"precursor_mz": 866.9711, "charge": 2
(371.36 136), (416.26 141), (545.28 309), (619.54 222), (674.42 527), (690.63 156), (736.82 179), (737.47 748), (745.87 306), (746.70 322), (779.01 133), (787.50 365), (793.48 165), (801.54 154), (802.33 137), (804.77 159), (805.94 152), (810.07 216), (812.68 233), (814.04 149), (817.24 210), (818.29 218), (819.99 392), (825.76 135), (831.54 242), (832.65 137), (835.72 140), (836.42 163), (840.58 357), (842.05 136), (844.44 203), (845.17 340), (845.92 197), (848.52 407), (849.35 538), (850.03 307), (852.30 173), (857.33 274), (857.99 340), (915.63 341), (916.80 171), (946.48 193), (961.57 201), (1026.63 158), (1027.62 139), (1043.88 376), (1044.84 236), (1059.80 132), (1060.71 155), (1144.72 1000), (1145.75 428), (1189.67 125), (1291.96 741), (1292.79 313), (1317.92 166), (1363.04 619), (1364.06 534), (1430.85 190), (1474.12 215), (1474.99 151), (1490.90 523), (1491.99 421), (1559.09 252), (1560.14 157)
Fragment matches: 371.36 -> b3+, 416.26 -> y3+, 545.28 -> y4+, 674.42 -> y5+, 690.63 -> b6+, 745.87 -> y12++, 787.50 -> y6+, 810.07 -> y13++, 857.99 -> prec-H2O++, 915.63 -> y7+, 916.80 -> y7+ M+1, 946.48 -> b8+, 1026.63 -> y8-NH3+, 1043.88 -> y8+, 1044.84 -> y8+ M+1, 1059.80 -> b9+, 1144.72 -> y9+, 1145.75 -> y9+ M+1, 1291.96 -> y10+, 1292.79 -> y10+ M+1, 1317.92 -> b11+, 1363.04 -> y11+, 1364.06 -> y11+ M+1, 1430.85 -> b12+, 1490.90 -> y12+, 1491.99 -> y12+ M+1, 1559.09 -> b13+, 1560.14 -> b13+ M+1
Peptide call: [Carbamidomethyl]-GKQAFTQQIEELKR
Certainty: 70%
Lower-ranked matches: GK[Carbamidomethyl]QAFTQQIEELKR [15%]

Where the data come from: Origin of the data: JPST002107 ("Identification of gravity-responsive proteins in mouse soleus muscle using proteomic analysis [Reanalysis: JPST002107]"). The sample was sourced from Mus musculus. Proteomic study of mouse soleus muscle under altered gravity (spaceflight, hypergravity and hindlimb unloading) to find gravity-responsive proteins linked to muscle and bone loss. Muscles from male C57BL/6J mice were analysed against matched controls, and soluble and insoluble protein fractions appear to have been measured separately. Recorded for this sample: strain: C57BL/6J; material: soleus muscle; treatment: hindlimb unloading. Enzymatic digestion was performed using trypsin. The mass spectrometer was LTQ Orbitrap Elite. Expect fragment mass errors of up to 0.5 m/z.